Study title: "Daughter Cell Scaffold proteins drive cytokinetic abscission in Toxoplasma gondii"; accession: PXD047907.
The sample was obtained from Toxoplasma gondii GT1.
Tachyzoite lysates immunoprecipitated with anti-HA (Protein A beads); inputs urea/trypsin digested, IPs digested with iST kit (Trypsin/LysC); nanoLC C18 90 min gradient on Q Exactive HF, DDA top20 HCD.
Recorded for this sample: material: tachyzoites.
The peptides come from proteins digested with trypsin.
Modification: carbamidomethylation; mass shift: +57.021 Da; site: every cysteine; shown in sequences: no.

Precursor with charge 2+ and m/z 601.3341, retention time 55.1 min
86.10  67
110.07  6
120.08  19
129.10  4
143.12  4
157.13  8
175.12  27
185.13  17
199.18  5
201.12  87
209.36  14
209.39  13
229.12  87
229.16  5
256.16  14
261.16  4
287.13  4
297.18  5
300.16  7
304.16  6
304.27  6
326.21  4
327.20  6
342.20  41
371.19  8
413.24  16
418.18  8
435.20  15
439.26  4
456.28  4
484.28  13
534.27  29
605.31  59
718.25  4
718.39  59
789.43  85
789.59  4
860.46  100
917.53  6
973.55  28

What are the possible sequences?
DLLAALAVMER [almost certain]

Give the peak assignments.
{"immonium L/I": 86.10, "int LA-CO": 157.13, "y1": 175.12, "int LA": 185.13, "a2": 201.12, "b2": 229.12, "int LAA": 256.16, "y2-NH3": 287.13, "y2": 304.16, "int AALA": 327.20, "b3": 342.20, "b4": 413.24, "y3-NH3": 418.18, "y3": 435.20, "a5": 456.28, "b5": 484.28, "y4": 534.27, "y5": 605.31, "y6": 718.39, "y7": 789.43, "y8": 860.46, "y9": 973.55}